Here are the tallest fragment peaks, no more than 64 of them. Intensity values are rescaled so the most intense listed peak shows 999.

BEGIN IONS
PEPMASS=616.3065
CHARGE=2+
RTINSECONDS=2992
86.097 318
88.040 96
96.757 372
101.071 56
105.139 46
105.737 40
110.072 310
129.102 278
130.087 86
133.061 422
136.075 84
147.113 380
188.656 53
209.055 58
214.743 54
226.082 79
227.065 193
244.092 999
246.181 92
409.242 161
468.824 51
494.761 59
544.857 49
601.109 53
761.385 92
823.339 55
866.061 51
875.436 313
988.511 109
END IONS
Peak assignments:
m/z 147.113: y1 +K
m/z 246.181: y2 +V
m/z 409.242: y3 +Y
m/z 761.385: y6 +SQH
m/z 875.436: y7 +N
m/z 988.511: y8 +I
m/z 494.761: y8²⁺
m/z 244.092: b2 +DQ
m/z 129.102: y1-H2O
m/z 130.087: y1-NH3
m/z 226.082: b2-H2O
m/z 227.065: b2-NH3
m/z 88.040: a1
m/z 86.097: imm L/I
m/z 101.071: imm Q
m/z 110.072: imm H
m/z 136.075: imm Y
Plausible peptides:
  DQINSQHYVK, 99%
Modified residues: none | Calculated mass: 1230.5993 Da | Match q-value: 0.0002 | From protein: Matrin-type domain-containing protein (TRIADDRAFT_25606, B3RXQ8) | Protein positions: 35-44 | Measured neutral mass: 1230.598 Da

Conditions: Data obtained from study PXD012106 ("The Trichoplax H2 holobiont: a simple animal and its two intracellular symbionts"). This one is from Trichoplax sp. H2. Sample details: material: whole animals. The protease used was trypsin. Setup: Q Exactive, HCD.